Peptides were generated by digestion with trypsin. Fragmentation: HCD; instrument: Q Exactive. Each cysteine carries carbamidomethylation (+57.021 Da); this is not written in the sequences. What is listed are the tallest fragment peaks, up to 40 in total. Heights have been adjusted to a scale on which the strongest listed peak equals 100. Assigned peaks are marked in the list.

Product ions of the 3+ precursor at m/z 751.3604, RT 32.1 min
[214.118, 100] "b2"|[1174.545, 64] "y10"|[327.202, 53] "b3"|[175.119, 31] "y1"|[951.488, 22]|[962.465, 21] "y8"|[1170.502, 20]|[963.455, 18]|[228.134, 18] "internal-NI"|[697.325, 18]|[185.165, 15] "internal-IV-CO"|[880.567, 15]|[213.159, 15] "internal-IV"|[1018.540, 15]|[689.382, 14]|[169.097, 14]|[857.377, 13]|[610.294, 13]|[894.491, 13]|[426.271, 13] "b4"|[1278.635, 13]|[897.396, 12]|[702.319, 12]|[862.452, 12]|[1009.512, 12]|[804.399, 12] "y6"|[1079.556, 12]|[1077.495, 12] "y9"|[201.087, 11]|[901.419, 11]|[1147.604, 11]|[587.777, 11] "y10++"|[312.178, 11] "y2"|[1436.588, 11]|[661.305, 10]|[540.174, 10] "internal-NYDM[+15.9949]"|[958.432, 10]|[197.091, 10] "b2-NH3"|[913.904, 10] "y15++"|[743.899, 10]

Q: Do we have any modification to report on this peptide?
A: Modified: yes (oxidation on M9).

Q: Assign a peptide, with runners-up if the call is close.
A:
1. VNIVINYDM[+15.9949]PDSADTYLHR 99%